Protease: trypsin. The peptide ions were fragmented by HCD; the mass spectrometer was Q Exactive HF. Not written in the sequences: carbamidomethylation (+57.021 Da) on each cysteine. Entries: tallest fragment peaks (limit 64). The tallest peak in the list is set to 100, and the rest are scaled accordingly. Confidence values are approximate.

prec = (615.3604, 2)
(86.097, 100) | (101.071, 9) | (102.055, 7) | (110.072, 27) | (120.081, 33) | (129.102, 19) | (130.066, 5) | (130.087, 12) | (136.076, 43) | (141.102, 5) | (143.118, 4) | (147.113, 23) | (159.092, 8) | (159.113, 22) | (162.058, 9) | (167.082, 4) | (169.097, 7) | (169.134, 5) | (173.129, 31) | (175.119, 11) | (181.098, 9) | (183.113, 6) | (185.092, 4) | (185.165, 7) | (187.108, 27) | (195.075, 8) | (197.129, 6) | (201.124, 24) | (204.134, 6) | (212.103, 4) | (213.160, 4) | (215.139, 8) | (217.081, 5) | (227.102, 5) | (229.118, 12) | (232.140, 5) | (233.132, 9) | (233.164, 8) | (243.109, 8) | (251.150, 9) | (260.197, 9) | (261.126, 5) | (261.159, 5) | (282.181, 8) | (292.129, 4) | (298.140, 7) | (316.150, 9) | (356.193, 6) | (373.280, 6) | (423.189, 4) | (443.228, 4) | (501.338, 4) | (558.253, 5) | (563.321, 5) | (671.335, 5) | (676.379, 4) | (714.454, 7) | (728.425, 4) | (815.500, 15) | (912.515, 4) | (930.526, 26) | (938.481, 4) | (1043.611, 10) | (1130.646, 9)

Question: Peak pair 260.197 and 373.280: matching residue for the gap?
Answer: The peaks are 113.083 apart, matching leucine or isoleucine (L/I) with residue mass 113.084.

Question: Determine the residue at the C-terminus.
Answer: Residue: lysine (K).

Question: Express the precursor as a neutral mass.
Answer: 1228.706 Da, where the mass equals 2 times (m/z − 1.00728).

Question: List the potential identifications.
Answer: VSLDTVNQILK [very strong]

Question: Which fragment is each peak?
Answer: L/I immonium at 86.097, Q immonium at 101.071, y1-H2O at 129.102, y1-NH3 at 130.087, y1 at 147.113, a2 at 159.113, b2-H2O at 169.097, b2 at 187.108, y2 at 260.197, b3-H2O at 282.181, int SLD-H2O at 298.140, int SLD at 316.150, int NQI at 356.193, y3 at 373.280, int TVNQ at 443.228, y4 at 501.338, y6 at 714.454, y7 at 815.500, y8-H2O at 912.515, y8 at 930.526, y9 at 1043.611, y10 at 1130.646